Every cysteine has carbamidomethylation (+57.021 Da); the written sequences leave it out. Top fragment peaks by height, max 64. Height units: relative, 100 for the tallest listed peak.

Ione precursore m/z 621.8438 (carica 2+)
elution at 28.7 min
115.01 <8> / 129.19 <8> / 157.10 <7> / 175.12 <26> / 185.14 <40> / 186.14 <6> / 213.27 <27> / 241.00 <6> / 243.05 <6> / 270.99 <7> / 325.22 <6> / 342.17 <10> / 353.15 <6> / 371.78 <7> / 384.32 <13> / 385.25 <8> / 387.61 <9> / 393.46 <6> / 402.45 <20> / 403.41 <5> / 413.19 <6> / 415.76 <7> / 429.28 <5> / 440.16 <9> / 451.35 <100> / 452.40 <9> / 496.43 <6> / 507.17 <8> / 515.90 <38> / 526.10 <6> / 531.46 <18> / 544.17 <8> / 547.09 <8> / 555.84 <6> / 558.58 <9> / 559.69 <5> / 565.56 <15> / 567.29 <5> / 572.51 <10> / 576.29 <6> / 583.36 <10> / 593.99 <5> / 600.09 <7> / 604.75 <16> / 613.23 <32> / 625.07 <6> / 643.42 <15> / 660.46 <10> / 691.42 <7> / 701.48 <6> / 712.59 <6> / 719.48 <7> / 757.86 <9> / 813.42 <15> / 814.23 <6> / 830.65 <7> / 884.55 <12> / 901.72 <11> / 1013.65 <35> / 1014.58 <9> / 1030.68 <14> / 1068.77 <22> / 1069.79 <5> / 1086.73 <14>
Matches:
1. LVEAGLEEARR	0.99
Modified residues: none
Formula: C52H91N17O18
Precursor mass error: +0.2 ppm
Explained intensity: 64%
Cleavages seen: 8 of 10
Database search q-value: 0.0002
Protein match: ATP-dependent zinc metalloprotease FtsH (ftsH, A0A1S1P8X0)
Location: 556-566
Residues whose order the peaks leave open: L1-V2, A9-R10
Peak assignments: 451.35 (y8++), 185.14 (a2), 515.90 (y9++), 1013.65 (y9-NH3), 613.23 (prec-H2O++), 213.27 (b2), 175.12 (y1), 1068.77 (b10), 402.45 (y3), 531.46 (y4), 565.56 (y10++ or b6-H2O), 643.42 (y5-NH3), 1030.68 (y9), 384.32 (y3-H2O), 884.55 (y8-NH3 or a9), 901.72 (y8), 342.17 (b3), 660.46 (y5), 583.36 (b6), 387.61 (y6++), 1014.58 (y9-NH3 isotope), 830.65 (y7), 413.19 (b4), 712.59 (b7), 1069.79 (b10 isotope), 403.41 (y3 isotope)

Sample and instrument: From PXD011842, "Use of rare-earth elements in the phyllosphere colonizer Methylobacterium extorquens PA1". The sample comes from Methylorubrum extorquens PA1. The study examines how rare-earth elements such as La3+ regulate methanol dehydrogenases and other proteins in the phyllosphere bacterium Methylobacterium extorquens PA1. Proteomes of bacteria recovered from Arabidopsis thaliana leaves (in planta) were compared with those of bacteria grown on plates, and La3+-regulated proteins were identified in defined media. Recorded for this sample: strain: PA1; material: bacterial cells. Peptides were generated by digestion with trypsin. Instrument used: Orbitrap Fusion. Fragmentation used: HCD. MS2 resolution: low (0.5 m/z tolerance).